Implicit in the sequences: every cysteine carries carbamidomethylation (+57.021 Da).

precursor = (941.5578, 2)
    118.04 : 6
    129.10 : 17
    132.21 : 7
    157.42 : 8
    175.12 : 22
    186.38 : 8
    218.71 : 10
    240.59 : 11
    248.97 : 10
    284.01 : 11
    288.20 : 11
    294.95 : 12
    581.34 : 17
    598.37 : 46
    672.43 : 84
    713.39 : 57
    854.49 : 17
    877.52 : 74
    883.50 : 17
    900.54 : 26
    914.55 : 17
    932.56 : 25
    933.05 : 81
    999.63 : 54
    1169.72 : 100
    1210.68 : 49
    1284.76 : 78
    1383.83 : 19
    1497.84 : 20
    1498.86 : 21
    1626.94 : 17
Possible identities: {"KKQNVDGLVLDTLAVIR": "99%"}
Modifications: none
Elemental formula: C83H148N24O25
Calculated mass: 1881.1047 Da
Matched intensity: 86%
Species: Homo sapiens
Residues the ladder does not order: K2-Q3, G7-L8, L10-D11, T12-V15
Interpreted peaks: 175.12 = y1 | 288.20 = y2 | 581.34 = b5-17 | 598.37 = b5 | 672.43 = y6 | 713.39 = b6 | 854.49 = b16(2+) | 877.52 = y16(2+) | 883.50 = b8 | 900.54 = y8 | 932.56 = prec-18(2+) | 933.05 = prec-17(2+) | 999.63 = y9 | 1169.72 = y11 | 1210.68 = b11 | 1284.76 = y12 | 1383.83 = y13 | 1497.84 = y14 | 1498.86 = y14 M+1

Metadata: The sample comes from Homo sapiens. The proteins underwent trypsin digestion. For these spectra the fragmentation method was HCD.